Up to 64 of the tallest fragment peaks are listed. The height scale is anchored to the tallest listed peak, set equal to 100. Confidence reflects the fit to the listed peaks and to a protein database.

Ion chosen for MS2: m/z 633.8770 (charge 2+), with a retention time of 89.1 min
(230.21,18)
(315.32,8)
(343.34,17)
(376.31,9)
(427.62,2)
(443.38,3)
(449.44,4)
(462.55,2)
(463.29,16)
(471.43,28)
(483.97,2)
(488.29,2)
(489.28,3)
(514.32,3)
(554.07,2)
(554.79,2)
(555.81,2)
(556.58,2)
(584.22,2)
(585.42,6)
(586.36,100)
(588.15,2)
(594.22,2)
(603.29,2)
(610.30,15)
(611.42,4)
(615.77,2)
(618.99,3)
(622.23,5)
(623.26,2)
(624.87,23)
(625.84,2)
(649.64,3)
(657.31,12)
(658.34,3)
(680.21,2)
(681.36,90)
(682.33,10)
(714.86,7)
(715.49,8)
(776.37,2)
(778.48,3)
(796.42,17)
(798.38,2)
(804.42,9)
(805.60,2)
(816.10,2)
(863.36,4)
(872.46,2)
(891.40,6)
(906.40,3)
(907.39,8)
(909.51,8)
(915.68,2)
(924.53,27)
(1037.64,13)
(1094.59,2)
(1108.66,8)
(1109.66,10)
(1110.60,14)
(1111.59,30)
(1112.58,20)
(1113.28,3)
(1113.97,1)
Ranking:
1. (+229.16)-LQDAFSK(+229.16) (secure)
Precursor error: +0.7 ppm
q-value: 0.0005
Species: Paratrimastix pyriformis
Precursor neutral mass: 1265.739 Da
Matched peaks:
586.36 → b3
681.36 → y4
471.43 → b2
924.53 → y6
624.87 → parent-H2O++
343.34 → b1
796.42 → y5
463.29 → y2
610.30 → y3
657.31 → b4
682.33 → y4 13C
376.31 → y1
804.42 → b5
315.32 → a1
907.39 → y6-NH3
891.40 → b6
611.42 → y3 13C
658.34 → b4 13C
906.40 → y6-H2O
443.38 → a2
778.48 → y5-H2O
805.60 → b5 13C

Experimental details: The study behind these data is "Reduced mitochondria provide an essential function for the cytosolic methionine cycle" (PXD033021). This one is from Paratrimastix pyriformis. Sample conditions: material: cells; tmt channels: differential centrifugation subcellular fractions (LOPIT). enzyme=trypsin. The peptide ions were fragmented by CID; the mass spectrometer was Orbitrap Fusion. Expect fragment mass errors of up to 0.5 m/z.